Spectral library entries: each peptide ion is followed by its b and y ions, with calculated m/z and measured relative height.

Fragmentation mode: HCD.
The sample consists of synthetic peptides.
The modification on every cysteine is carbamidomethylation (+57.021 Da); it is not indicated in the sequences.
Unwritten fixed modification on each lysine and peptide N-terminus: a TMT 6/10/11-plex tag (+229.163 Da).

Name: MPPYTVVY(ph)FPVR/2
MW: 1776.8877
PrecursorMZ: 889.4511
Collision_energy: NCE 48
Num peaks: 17
175.119 100 y1
274.187 7 y2
361.211 93 b1
371.240 62 y3
458.263 15 b2
518.309 23 y4
718.380 10 b4
761.338 13 y5
819.427 14 b5
860.407 20 y6
918.496 7 b6
959.475 11 y7
1017.564 2 b7
1060.523 12 y8
1223.586 5 y9
1320.639 5 y10
1417.692 1 y11

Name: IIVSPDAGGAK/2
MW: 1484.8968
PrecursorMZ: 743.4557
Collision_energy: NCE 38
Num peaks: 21
343.254 100 b1
376.276 29 y1
422.740 2 y7(2+)
447.313 9 y2
456.338 79 b2
466.256 1 y8(2+)
504.334 12 y3
555.407 45 b3
561.356 19 y4
632.393 46 y5
642.439 28 b4
747.420 6 y6
844.473 37 y7
854.518 11 b6
925.556 2 b7
931.505 27 y8
982.577 1 b8
1030.573 17 y9
1039.599 2 b9
1110.636 2 b10
1143.657 14 y10

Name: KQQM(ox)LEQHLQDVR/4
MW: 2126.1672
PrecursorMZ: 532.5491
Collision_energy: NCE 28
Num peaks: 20
175.119 4 y1
274.187 100 y2
294.218 1 b1(2+)
315.682 1 y5(2+)
358.247 1 b2(2+)
384.212 6 y6(2+)
389.214 2 y3
422.276 3 b3(2+)
448.241 6 y7(2+)
495.794 8 b4(2+)
499.946 24 b8(3+)
537.641 12 b9(3+)
552.336 4 b5(2+)
580.327 3 b10(3+)
616.857 20 b6(2+)
618.670 98 b11(3+)
630.357 13 y5
680.887 16 b7(2+)
749.416 4 b8(2+)
767.416 2 y6

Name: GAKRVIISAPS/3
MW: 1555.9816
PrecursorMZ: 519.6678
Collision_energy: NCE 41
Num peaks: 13
203.103 100 y2
274.140 3 y3
358.247 5 b3(2+)
436.298 14 b4(2+)
485.832 10 b5(2+)
542.374 31 b6(2+)
598.916 27 b7(2+)
600.387 2 y9(2+)
642.432 65 b8(2+)
677.950 16 b9(2+)
715.487 2 b3
1083.740 5 b6
1199.767 3 y9

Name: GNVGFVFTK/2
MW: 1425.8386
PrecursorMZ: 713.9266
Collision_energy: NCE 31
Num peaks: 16
287.192 20 b1
376.276 46 y1
401.235 46 b2
477.323 49 y2
500.303 65 b3
557.324 36 b4
624.392 85 y3
704.393 86 b5
723.460 57 y4
803.461 72 b6
870.529 28 y5
927.550 100 y6
950.530 41 b7
1026.619 22 y7
1051.577 26 b8
1140.661 17 y8

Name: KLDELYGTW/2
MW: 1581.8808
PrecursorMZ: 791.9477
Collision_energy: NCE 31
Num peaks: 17
205.097 42 y1
306.145 31 y2
363.166 3 y3
472.794 75 b4(2+)
526.230 6 y4
529.337 100 b5(2+)
587.428 16 b1
610.868 92 b6(2+)
639.379 98 b7(2+)
689.903 75 b8(2+)
700.512 4 b2
815.539 34 b3
944.582 44 b4
1057.666 46 b5
1220.729 24 b6
1277.751 23 b7
1378.798 6 b8

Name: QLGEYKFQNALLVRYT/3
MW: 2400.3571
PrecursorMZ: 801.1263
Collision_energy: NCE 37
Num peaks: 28
120.066 3 y1
120.081 10 imm. F
283.129 7 y2
358.229 100 b1
439.230 15 y3
471.313 37 b2
528.334 12 b3
538.298 10 y4
589.353 51 b6(2+)
651.382 20 y5
657.377 34 b4
662.887 34 b7(2+)
726.916 31 b8(2+)
764.466 14 y6
783.938 40 b9(2+)
791.469 15 y11(2+)
819.456 67 b10(2+)
820.440 35 b5
835.504 22 y7
873.001 22 y12(2+)
875.998 55 b11(2+)
932.540 33 b12(2+)
949.547 19 y8
966.033 27 y14(2+)
982.074 17 b13(2+)
1022.575 35 y15(2+)
1077.605 17 y9
1224.674 20 y10

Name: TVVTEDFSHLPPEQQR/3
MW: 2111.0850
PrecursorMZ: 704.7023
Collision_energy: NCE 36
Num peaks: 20
175.119 6 y1
329.169 2 y5(2+)
331.218 3 b1
377.696 11 y6(2+)
430.286 6 b2
431.236 5 y3
529.355 12 b3
623.319 10 b9(2+)
630.402 5 b4
657.331 14 y5
679.861 3 b10(2+)
754.384 100 y6
759.445 7 b5
867.468 15 y7
874.472 32 b6
1004.527 4 y8
1021.540 15 b7
1091.559 6 y9
1108.572 35 b8
1245.631 1 b9

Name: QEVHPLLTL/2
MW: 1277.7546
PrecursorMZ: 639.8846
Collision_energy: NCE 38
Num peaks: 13
233.150 6 y2
346.234 2 y3
358.229 5 b1
362.203 100 b4(2+)
410.729 34 b5(2+)
467.271 45 b6(2+)
487.271 23 b2
523.813 11 b7(2+)
556.370 4 y5
574.337 2 b8(2+)
586.340 46 b3
723.399 46 b4
933.536 1 b6

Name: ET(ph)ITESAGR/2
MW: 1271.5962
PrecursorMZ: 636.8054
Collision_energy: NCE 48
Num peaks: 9
175.119 100 y1
232.140 23 y2
303.178 18 y3
359.213 65 b1
390.210 82 y4
519.252 15 y5
540.227 3 b2
620.300 23 y6
733.384 20 y7

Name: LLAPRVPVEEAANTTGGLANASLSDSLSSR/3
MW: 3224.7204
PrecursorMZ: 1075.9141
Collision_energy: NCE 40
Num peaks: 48
175.119 22 y1
262.151 6 y2
343.254 33 b1
349.183 8 y3
390.768 15 b5(2+)
440.303 3 b6(2+)
456.338 29 b2
462.267 6 y4
488.829 3 b7(2+)
527.375 40 b3
538.363 6 b8(2+)
549.299 100 y5
602.884 18 b9(2+)
664.326 11 y6
667.406 50 b10(2+)
702.924 35 b11(2+)
738.443 33 b12(2+)
751.358 20 y7
780.529 4 b5
795.464 52 b13(2+)
845.988 16 b14(2+)
864.442 15 y8
896.512 6 b15(2+)
925.023 12 b16(2+)
951.474 31 y9
953.533 36 b17(2+)
1010.075 9 b18(2+)
1022.511 30 y10
1045.594 7 b19(2+)
1102.615 5 b20(2+)
1136.554 31 y11
1138.134 3 b21(2+)
1204.761 8 b9
1207.591 38 y12
1320.675 10 y13
1333.804 14 b10
1350.183 2 y27(2+)
1377.697 12 y14
1404.841 7 b11
1434.718 25 y15
1442.244 4 y29(2+)
1475.878 7 b12
1526.312 2 b29(2+)
1535.766 19 y16
1589.921 5 b13
1636.814 4 y17
1690.969 2 b14
1750.857 3 y18

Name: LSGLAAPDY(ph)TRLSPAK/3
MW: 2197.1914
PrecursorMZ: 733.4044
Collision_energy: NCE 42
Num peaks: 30
272.686 14 y3(2+)
343.254 82 b1
376.276 82 y1
430.286 35 b2
447.313 23 y2
450.795 9 y6(2+)
487.308 64 b3
501.319 7 y7(2+)
544.366 100 y3
600.392 72 b4
622.834 44 y8(2+)
631.398 63 y4
671.429 95 b5
727.866 9 b11(2+)
728.874 27 y10(2+)
742.466 76 b6
744.482 31 y5
764.392 16 y11(2+)
799.911 12 y12(2+)
827.924 2 b13(2+)
856.453 4 y13(2+)
884.963 3 y14(2+)
911.969 3 b15(2+)
928.479 11 y15(2+)
954.546 20 b8
1244.660 4 y8
1298.623 3 b10
1456.740 11 y10
1527.777 3 y11
1598.814 3 y12

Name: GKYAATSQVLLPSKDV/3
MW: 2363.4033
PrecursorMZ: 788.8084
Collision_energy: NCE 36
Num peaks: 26
387.732 15 y5(2+)
404.260 2 b3(2+)
439.779 6 b4(2+)
444.274 3 y6(2+)
475.297 8 b5(2+)
525.821 11 b6(2+)
569.337 17 b7(2+)
590.371 5 y3
633.366 100 b8(2+)
677.403 9 y4
682.901 87 b9(2+)
739.443 45 b10(2+)
774.456 84 y5
795.985 8 b11(2+)
807.513 1 b3
878.550 2 b4
887.540 16 y6
949.587 2 b5
1000.624 11 y7
1050.635 2 b6
1099.692 4 y8
1137.667 2 b7
1265.725 3 b8
1364.794 2 b9
1477.878 2 b10
1590.962 1 b11